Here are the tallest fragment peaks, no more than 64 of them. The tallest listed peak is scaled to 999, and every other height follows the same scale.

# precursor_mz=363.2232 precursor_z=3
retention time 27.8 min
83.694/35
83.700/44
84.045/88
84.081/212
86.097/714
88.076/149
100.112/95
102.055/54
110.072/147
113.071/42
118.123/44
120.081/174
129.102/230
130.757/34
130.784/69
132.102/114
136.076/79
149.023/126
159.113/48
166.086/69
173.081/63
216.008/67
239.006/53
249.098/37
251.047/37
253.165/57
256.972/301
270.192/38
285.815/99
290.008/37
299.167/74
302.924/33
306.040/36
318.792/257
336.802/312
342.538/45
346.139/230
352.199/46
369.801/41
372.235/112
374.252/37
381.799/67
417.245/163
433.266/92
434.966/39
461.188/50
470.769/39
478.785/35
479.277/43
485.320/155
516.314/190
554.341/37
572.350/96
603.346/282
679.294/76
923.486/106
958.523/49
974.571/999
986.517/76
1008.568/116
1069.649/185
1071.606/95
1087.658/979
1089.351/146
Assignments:
y_1+: 132.10
y_3+: 417.25
y_4+: 516.31
y_5+: 603.35
y_8+: 974.57
b_2+: 270.19
b_4+: 485.32
b_5+: 572.35
b_8++: 478.79
y_8-NH3++: 479.28
b_2-NH3+: 253.17
b_5-H2O+: 554.34
precursor+: 1087.66
internal-RSK: 372.24
imm E-H2O: 84.05
imm K-NH3: 84.08
imm L/I: 86.10
imm E: 102.06
Possible identities:
1. IRSKSVREL (near certain)
Formula: C46H86N16O14; Calculated mass: 1086.6509 Da; Error: -2.9 ppm; Matched intensity: 50%; Bonds covered: 6 of 8; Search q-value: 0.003; Protein's organism: Homo sapiens; Order taken from the database: S3-K4, R7-E8

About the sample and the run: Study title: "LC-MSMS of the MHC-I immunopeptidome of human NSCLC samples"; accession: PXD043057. The sample comes from Homo sapiens. Digestion enzyme: none used. Data acquired on orbitrap.